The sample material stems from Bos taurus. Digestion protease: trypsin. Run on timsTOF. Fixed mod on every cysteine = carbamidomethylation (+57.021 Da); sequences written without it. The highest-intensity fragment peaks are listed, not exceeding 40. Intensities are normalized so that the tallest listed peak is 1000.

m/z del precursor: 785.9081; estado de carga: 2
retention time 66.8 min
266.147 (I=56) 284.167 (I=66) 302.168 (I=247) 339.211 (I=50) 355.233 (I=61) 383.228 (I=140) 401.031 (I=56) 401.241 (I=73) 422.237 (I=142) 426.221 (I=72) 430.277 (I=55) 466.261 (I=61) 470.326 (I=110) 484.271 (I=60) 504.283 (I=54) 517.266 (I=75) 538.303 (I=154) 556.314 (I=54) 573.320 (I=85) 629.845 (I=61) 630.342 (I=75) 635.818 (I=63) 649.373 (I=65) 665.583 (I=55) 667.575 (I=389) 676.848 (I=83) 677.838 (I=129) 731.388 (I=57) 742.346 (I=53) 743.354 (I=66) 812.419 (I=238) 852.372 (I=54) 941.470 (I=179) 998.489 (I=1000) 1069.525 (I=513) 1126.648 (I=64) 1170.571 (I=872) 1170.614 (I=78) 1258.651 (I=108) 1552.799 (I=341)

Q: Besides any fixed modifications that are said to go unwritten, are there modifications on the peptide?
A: Nope.

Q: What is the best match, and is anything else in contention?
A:
1. SLTVTAGEYNLFQK - near certain

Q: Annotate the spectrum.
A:
m/z 998.49: y8
m/z 1170.57: y10
m/z 1069.53: y9
m/z 302.17: b3
m/z 812.42: y6
m/z 941.47: y7
m/z 422.24: y3
m/z 383.23: b4-H2O
m/z 573.32: b6
m/z 676.85: y12-H2O²⁺
m/z 630.34: b7
m/z 401.24: b4
m/z 484.27: b5-H2O

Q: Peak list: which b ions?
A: b3, b4, b6 and b7.

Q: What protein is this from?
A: Granzyme M (OVCH1, F1N5F0), residues 111 to 124.

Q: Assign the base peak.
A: The m/z 998.489 peak is y8, meaning the last 8 residues (GEYNLFQK), charge 1+.